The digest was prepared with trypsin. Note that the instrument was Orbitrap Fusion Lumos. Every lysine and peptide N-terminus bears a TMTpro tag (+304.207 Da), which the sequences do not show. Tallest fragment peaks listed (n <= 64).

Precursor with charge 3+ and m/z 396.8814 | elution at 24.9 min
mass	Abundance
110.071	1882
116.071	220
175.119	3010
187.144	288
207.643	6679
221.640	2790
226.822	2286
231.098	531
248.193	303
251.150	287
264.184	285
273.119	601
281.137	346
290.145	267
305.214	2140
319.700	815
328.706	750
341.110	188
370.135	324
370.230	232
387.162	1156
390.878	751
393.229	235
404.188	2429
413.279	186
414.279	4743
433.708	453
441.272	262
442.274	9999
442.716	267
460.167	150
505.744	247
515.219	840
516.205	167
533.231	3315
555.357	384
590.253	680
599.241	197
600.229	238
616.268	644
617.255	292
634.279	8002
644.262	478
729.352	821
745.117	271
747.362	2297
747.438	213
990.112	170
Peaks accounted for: {"175.119": "y1", "290.145": "y2", "404.188": "y3", "533.231": "y4", "634.279": "y5", "747.362": "y6", "442.274": "b1", "221.640": "b1^2", "555.357": "b2", "328.706": "b3^2", "393.229": "b4^2", "273.119": "y2-17", "387.162": "y3-17", "515.219": "y4-18", "516.205": "y4-17", "616.268": "y5-18", "617.255": "y5-17", "729.352": "y6-18", "319.700": "b3-18^2", "414.279": "a1", "390.878": "precursor-18^3", "231.098": "internal-TE", "460.167": "internal-TEND", "110.071": "H immonium", "305.214": "tag ion"}
Call: HLTENDR
Probability correct: 99%
Modifications: only the fixed ones
Share of listed intensity explained: 76%
Bonds covered: 6 of 6
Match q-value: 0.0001
Precursor neutral mass: 1187.622 Da
Residues the ladder does not order: none